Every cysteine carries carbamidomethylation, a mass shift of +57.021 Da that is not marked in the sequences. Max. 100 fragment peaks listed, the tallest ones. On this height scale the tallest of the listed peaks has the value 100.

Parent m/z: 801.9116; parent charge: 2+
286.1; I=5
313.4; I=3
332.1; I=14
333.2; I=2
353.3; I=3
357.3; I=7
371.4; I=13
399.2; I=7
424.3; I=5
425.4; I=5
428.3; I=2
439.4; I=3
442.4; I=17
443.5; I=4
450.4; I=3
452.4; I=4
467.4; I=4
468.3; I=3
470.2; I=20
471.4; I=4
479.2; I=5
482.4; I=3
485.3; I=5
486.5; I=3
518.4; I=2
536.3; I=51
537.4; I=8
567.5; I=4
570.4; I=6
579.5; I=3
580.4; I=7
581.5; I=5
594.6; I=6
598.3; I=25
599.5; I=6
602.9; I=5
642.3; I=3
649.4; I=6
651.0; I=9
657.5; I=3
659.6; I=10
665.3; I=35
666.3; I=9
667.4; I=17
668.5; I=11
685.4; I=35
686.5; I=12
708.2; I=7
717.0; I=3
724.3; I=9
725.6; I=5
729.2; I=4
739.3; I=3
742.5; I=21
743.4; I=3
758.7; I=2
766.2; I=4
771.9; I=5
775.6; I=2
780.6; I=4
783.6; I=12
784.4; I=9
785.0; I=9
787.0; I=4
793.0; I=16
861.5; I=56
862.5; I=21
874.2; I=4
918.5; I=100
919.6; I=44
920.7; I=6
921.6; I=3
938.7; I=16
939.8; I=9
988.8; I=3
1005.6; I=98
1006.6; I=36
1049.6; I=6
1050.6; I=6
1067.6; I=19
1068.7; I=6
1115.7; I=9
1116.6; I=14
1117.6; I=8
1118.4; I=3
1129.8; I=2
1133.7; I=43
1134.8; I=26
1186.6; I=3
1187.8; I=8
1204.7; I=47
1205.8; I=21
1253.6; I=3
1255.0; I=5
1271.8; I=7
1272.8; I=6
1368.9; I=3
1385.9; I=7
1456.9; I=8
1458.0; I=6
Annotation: [(371.4, "a4"), (399.2, "b4"), (442.4, "a5"), (452.4, "b5-H2O"), (470.2, "b5"), (471.4, "b5 13C"), (479.2, "y4"), (518.4, "y5-H2O"), (536.3, "y5"), (537.4, "y5 13C"), (570.4, "a6"), (580.4, "b6-H2O"), (598.3, "b6"), (599.5, "b6 13C"), (602.9, "y12^2"), (657.5, "a7"), (659.6, "y13^2"), (665.3, "y6"), (666.3, "y6 13C"), (667.4, "b7-H2O"), (685.4, "b7"), (686.5, "b7 13C"), (717.0, "y14^2"), (742.5, "b8"), (743.4, "b8 13C"), (793.0, "parent-H2O^2"), (861.5, "y8"), (862.5, "y8 13C"), (918.5, "y9"), (919.6, "y9 13C"), (1005.6, "y10"), (1006.6, "y10 13C"), (1049.6, "b11-H2O"), (1067.6, "b11"), (1068.7, "b11 13C"), (1115.7, "y11-H2O"), (1116.6, "y11-NH3"), (1117.6, "y11-NH3 13C"), (1133.7, "y11"), (1134.8, "y11 13C"), (1186.6, "y12-H2O"), (1204.7, "y12"), (1205.8, "y12 13C"), (1253.6, "b13-H2O"), (1271.8, "b13"), (1272.8, "b13 13C"), (1385.9, "b14"), (1456.9, "b15"), (1458.0, "b15 13C")]
Suggested sequence: GLDIAQSGPVEGFNAK (0.99)
Modifications: none
Calculated monoisotopic mass: 1601.8049 Da
Error: +2.3 ppm
Precursor neutral mass: 1601.809 Da
Residues whose order the peaks leave open: G1-L2, P9-V10

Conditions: The protease here was trypsin. Spectra were acquired on LTQ Orbitrap Elite. Expect fragment mass errors of up to 0.5 m/z.